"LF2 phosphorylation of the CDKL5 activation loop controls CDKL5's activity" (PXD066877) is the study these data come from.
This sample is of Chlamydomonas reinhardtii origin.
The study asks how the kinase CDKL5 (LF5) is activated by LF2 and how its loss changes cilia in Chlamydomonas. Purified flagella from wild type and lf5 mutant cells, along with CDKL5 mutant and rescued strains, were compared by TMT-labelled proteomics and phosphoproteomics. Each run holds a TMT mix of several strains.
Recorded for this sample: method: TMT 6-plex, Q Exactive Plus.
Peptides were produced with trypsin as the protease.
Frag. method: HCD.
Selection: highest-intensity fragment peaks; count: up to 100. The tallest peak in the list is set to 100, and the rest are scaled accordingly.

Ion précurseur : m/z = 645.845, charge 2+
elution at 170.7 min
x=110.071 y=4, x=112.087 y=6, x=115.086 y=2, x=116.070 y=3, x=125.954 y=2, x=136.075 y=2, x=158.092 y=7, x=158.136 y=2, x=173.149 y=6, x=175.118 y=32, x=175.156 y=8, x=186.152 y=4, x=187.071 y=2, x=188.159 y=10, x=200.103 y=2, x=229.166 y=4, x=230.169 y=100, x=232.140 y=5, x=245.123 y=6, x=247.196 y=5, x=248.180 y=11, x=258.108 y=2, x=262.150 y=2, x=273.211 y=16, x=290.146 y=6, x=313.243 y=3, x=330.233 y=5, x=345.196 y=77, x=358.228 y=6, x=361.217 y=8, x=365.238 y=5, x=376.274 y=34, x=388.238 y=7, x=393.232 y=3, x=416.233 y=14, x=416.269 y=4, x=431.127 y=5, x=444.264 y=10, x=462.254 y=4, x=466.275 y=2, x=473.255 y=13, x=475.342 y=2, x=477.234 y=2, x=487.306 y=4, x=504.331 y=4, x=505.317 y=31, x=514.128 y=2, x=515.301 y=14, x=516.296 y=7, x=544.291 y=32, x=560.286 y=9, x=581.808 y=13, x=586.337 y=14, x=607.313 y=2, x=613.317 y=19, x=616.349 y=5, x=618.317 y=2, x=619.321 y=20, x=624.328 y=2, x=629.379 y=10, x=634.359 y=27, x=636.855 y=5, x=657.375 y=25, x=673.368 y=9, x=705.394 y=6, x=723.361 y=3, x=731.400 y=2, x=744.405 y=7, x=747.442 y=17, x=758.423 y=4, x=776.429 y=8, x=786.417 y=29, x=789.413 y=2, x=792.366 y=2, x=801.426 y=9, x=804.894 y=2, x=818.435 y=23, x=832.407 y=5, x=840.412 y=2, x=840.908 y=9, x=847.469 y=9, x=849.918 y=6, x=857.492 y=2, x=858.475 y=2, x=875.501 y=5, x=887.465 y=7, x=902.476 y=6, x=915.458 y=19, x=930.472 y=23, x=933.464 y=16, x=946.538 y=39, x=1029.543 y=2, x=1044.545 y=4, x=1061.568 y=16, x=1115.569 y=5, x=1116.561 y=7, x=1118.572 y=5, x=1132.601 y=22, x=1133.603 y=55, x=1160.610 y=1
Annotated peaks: y1+ +R 175.118, y2+ +S 262.150, y3+ +V 361.217, y6+ +AGE 618.317, y7+ +L 731.400, y8+ +S 818.435, y9+ +D 933.464, b1+ +[TMT6plex]-Q 358.228, b2+ +D 473.255, b3+ +S 560.286, b4+ +L 673.368, b5+ +A 744.405, b6+ +G 801.426, b7+ +E 930.472, b8+ +V 1029.543, b9+ +S 1116.561, y1-NH3+ 158.092, y2-NH3+ 245.123, y9-H2O+ 915.458, a1+ 330.233, a7+ 902.476, imm R-NH3 112.087, tag ion 230.169
Call: [TMT6plex]-QDSLAGEVSR, 99%
Modified residues: a TMT 6/10/11-plex tag on the N-terminus
Elemental formula: C50[13C]4H92N15[15N]O20
Theoretical neutral mass: 1289.6778 Da
Matched intensity: 29%
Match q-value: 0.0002
Neutral mass: 1289.675 Da
Likely co-fragmented peptide: [TMT6plex]-DAQIEEK[TMT6plex]/2 at m/z 645.87, with y1+ 376.274, b2+ 416.233, y2+ 505.317, b3+ 544.291, y3+ 634.359, b4+ 657.375, y4+ 747.442, b5+ 786.417, y5+ 875.501, y6+ 946.538